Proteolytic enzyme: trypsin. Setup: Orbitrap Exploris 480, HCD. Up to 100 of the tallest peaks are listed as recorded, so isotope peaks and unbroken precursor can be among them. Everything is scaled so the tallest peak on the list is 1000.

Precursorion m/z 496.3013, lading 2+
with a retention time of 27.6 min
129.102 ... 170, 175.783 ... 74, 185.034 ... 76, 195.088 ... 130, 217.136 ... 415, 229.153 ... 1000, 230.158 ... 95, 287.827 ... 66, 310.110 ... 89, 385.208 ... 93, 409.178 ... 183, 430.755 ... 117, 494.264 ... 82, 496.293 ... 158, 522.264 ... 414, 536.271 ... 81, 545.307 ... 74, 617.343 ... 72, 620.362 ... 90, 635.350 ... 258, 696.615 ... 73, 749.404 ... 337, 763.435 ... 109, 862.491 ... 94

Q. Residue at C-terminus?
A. Leucine or isoleucine, L/I.

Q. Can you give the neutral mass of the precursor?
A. 990.588 Da, i.e. (m/z − 1.00728) × 2.

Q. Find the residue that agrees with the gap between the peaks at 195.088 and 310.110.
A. The gap comes to 115.022. The residue that fits is aspartate (D), residue mass 115.027.

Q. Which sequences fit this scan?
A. HGDVILKPL (confidence 99%)

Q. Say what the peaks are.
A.
b2 195.088
y2 229.153
y2 isotope 230.158
b3 310.110
internal GDVI 385.208
b4 409.178
b8++ 430.755
precursor++ 496.293
b5 522.264
b6-H2O 617.343
b6 635.350
b7 763.435